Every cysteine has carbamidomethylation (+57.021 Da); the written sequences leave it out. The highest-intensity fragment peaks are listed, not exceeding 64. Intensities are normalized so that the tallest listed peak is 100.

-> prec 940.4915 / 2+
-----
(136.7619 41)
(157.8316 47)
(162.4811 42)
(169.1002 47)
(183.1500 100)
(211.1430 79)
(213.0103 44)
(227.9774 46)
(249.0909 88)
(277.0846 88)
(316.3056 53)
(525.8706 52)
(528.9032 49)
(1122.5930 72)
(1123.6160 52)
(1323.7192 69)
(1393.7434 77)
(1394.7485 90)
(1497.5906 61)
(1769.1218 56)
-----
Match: M(ox)EPLATVESLEQYLLK [60%]; alternatively another sequence or form [40%]
Observed mass: 1878.968 Da
Fragment ions: 1122.5930 y9, 1393.7434 y12, 277.0846 b2, 249.0909 a2, 1394.7485 y12 isotope

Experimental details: Species: Homo sapiens. The sample: strain: VCaP; material: prostate cancer cell line. Digestion enzyme: trypsin. Instrument = Q Exactive Plus; fragmentation = HCD.